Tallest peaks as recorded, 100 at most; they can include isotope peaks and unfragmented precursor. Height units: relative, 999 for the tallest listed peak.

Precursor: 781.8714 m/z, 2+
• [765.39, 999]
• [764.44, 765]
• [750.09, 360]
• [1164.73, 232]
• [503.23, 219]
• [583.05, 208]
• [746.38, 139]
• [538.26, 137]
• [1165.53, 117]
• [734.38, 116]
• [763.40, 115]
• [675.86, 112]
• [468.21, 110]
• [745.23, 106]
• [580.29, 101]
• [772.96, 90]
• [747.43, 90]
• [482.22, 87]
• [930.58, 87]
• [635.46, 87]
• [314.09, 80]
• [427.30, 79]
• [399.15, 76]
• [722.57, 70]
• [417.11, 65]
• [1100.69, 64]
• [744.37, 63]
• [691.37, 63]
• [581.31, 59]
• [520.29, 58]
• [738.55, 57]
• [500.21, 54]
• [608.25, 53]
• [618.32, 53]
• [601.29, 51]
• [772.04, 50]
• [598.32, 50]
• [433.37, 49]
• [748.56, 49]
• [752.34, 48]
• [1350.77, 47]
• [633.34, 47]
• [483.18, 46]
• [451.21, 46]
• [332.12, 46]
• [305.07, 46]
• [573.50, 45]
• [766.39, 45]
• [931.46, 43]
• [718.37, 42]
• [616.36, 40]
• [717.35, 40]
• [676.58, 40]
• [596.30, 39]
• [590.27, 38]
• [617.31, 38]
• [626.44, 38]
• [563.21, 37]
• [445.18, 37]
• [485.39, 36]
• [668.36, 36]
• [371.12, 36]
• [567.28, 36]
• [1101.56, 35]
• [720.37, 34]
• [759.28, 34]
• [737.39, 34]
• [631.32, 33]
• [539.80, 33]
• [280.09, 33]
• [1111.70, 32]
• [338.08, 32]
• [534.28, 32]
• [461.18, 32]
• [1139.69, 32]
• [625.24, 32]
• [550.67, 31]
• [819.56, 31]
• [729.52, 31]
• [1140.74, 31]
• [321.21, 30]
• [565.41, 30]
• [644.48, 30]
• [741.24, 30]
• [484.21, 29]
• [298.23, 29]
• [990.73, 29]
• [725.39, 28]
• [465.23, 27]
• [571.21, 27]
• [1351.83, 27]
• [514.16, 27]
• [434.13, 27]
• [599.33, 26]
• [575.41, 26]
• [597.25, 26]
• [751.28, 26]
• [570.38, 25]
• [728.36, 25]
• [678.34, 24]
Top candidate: LVGEPHWYEM(+15.99)SAK
Probability: 90%
Modified residues: oxidation on M10
Mass error: +3.0 ppm
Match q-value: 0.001
Species: Thermaerobacillus caldiproteolyticus
Ions assigned:
744.37  y6
930.58  y7 +W
1164.73  y9 +PH
583.05  y9^2+
1350.77  y11 +GE
675.86  y11^2+
633.34  b6
819.56  b7 +W
1111.70  b9 +YE
772.96  precursor-H2O^2+
931.46  y7 13C
1351.83  y11 13C

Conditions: Source species: Thermaerobacillus caldiproteolyticus. Experimental condition: strain: 1A02591; material: culture supernatant (secretome); medium: casein medium (0.3% casein, 0.2% yeast extract, artificial seawater, pH 7.5); time: 12 h growth at 55°C; extract: TCA/acetone precipitated proteins, trypsin digest; genome: JAEILW000000000. Digest: trypsin. Instrument: LTQ Orbitrap Elite; fragmentation: CID. The fragment scans are low resolution (about ±0.5 m/z).